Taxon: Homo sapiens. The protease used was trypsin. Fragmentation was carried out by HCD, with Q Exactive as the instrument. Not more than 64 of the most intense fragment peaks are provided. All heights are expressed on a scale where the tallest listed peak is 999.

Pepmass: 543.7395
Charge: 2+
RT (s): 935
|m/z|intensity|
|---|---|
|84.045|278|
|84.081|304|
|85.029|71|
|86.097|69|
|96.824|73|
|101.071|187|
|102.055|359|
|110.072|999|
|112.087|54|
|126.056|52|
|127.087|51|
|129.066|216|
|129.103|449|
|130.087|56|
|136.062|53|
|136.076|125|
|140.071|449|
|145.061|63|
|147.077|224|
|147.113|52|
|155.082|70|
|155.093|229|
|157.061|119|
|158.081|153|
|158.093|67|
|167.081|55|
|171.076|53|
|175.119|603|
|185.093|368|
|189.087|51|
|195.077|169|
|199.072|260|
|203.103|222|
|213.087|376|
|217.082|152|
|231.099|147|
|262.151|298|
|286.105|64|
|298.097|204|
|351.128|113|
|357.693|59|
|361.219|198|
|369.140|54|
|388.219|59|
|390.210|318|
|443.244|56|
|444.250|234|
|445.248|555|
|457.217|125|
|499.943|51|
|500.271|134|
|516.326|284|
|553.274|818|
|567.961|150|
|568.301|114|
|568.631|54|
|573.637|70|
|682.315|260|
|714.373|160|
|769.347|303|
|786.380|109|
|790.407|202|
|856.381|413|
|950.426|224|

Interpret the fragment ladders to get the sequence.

A neutral mass of 1085.464 Da follows from the precursor at m/z 543.7395 with charge 2+.

Reading from the C-terminal end, the y series starts at water plus a proton (19.018):
y1 175.119: +156.101 = R
y2 262.151: +87.032 = S
y3 390.210: +128.059 = Q
y4 553.274: +163.064 = Y
y5 682.315: +129.041 = E
y6 769.347: +87.032 = S
y7 856.381: +87.034 = S
Step from the final y ion to the whole peptide (MH+): 230.09 = possibly E + T, or M + V (order not shown)

That gives [230.09]SSEYQSR; these steps do not settle the rest.

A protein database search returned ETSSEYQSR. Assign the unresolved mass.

230.09: ET, 230.090 by calculation
Whole peptide: calculated 1085.463 Da, measured 1085.464.

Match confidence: high
Assignments: 175.119 = y1; 262.151 = y2; 390.210 = y3; 553.274 = y4; 682.315 = y5; 769.347 = y6; 856.381 = y7; 231.099 = b2; 158.093 = y1-NH3; 213.087 = b2-H2O; 102.055 = a1; 203.103 = a2; 84.045 = immonium E-H2O; 101.071 = immonium Q; 112.087 = immonium R-NH3; 136.076 = immonium Y